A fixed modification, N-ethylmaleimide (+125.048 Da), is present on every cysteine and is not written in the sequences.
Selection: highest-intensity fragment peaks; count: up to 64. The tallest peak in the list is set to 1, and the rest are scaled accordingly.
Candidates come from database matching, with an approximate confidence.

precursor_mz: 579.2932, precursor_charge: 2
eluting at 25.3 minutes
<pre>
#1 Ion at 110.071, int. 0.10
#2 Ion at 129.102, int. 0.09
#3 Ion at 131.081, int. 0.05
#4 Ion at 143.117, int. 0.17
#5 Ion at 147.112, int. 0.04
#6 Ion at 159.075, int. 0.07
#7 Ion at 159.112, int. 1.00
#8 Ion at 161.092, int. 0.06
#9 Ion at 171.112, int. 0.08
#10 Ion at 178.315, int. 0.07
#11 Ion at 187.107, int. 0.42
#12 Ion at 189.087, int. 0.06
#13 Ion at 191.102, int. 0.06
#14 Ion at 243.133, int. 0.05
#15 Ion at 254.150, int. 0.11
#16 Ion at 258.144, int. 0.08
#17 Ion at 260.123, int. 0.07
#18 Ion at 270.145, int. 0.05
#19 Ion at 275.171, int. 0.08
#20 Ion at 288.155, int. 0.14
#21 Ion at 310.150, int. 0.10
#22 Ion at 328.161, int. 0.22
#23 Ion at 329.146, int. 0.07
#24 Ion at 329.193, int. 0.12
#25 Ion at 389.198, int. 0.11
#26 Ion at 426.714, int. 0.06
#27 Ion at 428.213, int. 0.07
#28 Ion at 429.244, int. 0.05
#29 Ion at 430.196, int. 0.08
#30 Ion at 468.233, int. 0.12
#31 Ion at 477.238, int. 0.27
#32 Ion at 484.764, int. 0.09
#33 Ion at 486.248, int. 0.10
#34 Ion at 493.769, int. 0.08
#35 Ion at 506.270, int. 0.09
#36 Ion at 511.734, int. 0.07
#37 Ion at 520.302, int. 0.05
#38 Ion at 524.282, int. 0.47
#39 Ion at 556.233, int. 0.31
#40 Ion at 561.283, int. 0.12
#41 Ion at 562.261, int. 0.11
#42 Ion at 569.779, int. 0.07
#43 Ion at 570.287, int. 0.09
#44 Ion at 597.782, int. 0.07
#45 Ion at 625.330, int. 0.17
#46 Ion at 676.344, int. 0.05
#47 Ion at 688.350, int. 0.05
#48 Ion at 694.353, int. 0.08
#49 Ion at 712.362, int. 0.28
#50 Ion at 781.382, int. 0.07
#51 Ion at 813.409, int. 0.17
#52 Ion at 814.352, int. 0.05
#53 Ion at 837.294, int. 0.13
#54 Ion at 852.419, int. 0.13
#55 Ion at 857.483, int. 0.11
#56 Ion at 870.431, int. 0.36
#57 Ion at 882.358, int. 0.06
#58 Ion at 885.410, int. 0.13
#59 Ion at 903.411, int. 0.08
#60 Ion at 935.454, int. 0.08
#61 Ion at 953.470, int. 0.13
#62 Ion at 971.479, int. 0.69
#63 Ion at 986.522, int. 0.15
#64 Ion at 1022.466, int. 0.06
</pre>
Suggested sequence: SVTGTSTPVHTA (0.99)
PTMs: none | Precursor error: -0.5 ppm | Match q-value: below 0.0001
Fragment annotation: 159.112 a2; 971.479 y10; 524.282 y5; 187.107 b2; 870.431 y9; 712.362 y7; 477.238 y10-H2O^2; 328.161 y3; 813.409 y8; 625.330 y6; 288.155 b3; 953.470 y10-H2O; 852.419 y9-H2O; 110.071 imm. H; 486.248 y10^2; 310.150 y3-H2O; 506.270 y5-H2O; 570.287 precursor-H2O^2; 694.353 y7-H2O; 258.144 int(VTG); 260.123 int(TGT); 428.213 b5-H2O; 159.075 int(TG); 191.102 y2; 426.714 y9-H2O^2; 189.087 int(TS); 161.092 int(TS-CO); 270.145 b3-H2O; 131.081 int(TG-CO)

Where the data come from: The study covers Yarrowia lipolytica and Rhodotorula toruloides. Conditions of this sample: strain: IFO0880; material: cells; method: label-free data-dependent acquisition, Orbitrap Fusion Lumos. For digestion, trypsin was used. Fragmentation | HCD.